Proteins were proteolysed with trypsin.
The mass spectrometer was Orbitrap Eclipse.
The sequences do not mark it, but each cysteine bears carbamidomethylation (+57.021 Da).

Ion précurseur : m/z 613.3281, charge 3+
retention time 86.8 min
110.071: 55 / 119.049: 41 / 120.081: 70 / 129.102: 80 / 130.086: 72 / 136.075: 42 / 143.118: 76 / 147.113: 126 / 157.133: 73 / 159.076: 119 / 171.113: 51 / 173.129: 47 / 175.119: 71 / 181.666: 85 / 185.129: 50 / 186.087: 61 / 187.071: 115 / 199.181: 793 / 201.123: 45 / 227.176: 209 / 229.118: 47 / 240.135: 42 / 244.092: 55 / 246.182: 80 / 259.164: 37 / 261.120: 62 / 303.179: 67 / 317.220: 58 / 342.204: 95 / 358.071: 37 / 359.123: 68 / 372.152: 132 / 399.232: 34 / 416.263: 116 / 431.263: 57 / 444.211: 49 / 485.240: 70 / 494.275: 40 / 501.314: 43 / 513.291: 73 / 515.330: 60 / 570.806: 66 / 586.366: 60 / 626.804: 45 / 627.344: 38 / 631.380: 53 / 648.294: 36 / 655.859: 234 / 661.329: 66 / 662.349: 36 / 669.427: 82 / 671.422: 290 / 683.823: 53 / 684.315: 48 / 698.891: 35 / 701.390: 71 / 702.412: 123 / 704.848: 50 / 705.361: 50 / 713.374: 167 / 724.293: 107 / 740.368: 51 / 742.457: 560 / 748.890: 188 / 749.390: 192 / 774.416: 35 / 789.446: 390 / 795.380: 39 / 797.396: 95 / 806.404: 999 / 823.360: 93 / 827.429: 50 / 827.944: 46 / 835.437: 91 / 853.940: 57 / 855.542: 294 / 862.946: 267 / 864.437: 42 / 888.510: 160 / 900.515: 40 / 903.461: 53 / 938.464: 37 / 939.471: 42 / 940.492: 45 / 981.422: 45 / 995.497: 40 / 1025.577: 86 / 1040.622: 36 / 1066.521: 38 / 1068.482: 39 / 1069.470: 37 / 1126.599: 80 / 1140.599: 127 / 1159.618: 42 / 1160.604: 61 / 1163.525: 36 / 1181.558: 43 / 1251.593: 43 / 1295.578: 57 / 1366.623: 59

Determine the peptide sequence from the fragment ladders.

The precursor's neutral mass is 1836.962 Da, given m/z 613.3281 and charge 3+.

y ions: C-terminus first, starting mass water plus a proton (19.018):
y1 147.113: +128.095 = K
y2 246.182: +99.069 = V
y3 317.220: +71.038 = A
y4 431.263: +114.043 = N
y6 631.380: +200.117 = a gap consistent with L/I + S, or T + V
y7 702.412: +71.032 = A
y8 789.446: +87.034 = S
y9 888.510: +99.064 = V
y10 1025.577: +137.067 = H
y11 1140.599: +115.022 = D
Whole peptide (MH+) minus the last y ion: 697.37 = a stretch of undetermined residues

The b series is read from the N-terminus and starts from a proton (1.007):
b2 227.176: +226.169 = maybe L/I + L/I
b3 342.204: +115.028 = D

Across the two ladders, b 342.204 to the complement of y 1140.599: 356.17 = a stretch of undetermined residues

Putting the steps together: <226.169>D<356.17>DHVSA<200.117>NAVK. This is not a full sequence.

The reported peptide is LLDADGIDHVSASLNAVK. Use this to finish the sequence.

LL accounts for the 226.169 gap (calc. 226.168).
ADGI accounts for the 356.17 gap (calc. 356.170).
SL accounts for the 200.117 gap (calc. 200.116).
The whole peptide comes to 1836.958 Da, against 1836.962 measured.

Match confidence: almost certain
Explained peaks: 147.11 y1, 246.18 y2, 317.22 y3, 431.26 y4, 631.38 y6, 702.41 y7, 789.45 y8, 888.51 y9, 1025.58 y10, 513.29 y10²⁺, 1140.60 y11, 570.81 y11²⁺, 627.34 y12²⁺, 655.86 y13²⁺, 713.37 y14²⁺, 748.89 y15²⁺, 806.40 y16²⁺, 862.95 y17²⁺, 227.18 b2, 342.20 b3, 129.10 y1-H2O, 130.09 y1-NH3, 740.37 y15-NH3²⁺, 797.40 y16-H2O²⁺, 853.94 y17-H2O²⁺, 795.38 b8-H2O, 199.18 a2, 143.12 int. GI-CO, 159.08 int. SA, 171.11 int. GI, 173.13 int. SL-CO, 186.09 int. NA, 187.07 int. DA, 201.12 int. SL, 229.12 int. LD, 244.09 int. ADG, 359.12 int. DADG, 110.07 Imm-H, 749.39 y15²⁺ iso1